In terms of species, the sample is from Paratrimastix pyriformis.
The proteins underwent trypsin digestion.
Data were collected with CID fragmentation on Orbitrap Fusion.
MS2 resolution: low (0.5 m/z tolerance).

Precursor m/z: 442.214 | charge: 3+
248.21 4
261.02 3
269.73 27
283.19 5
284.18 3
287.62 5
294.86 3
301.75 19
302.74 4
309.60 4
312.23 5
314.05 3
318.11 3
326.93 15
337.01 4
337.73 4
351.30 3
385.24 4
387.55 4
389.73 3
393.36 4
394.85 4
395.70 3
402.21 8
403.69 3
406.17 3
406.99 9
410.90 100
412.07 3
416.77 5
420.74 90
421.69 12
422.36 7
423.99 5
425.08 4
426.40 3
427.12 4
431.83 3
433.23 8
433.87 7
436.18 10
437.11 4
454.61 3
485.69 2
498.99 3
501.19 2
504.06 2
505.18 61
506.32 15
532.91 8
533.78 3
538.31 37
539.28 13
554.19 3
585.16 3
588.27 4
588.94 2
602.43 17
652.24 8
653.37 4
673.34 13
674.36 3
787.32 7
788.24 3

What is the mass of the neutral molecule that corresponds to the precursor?
It comes to 1323.620 Da, via (m/z − 1.00728) × 3.

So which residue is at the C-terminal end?
Arginine [R].

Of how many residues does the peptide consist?
Length: 9 residues.

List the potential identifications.
[TMT6plex]-C[Carbamidomethyl]DPANPEHR
Conf.: 0.98
Alternative assignments: none found

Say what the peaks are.
y4++	269.73
b3++	301.75
y2	312.23
y5++	326.93
y7++	410.90
b2	505.18
b2 iso1	506.32
y4	538.31
y4 iso1	539.28
b3	602.43
y5	652.24
y5 iso1	653.37
b4	673.34
b4 iso1	674.36
b5	787.32
b5 iso1	788.24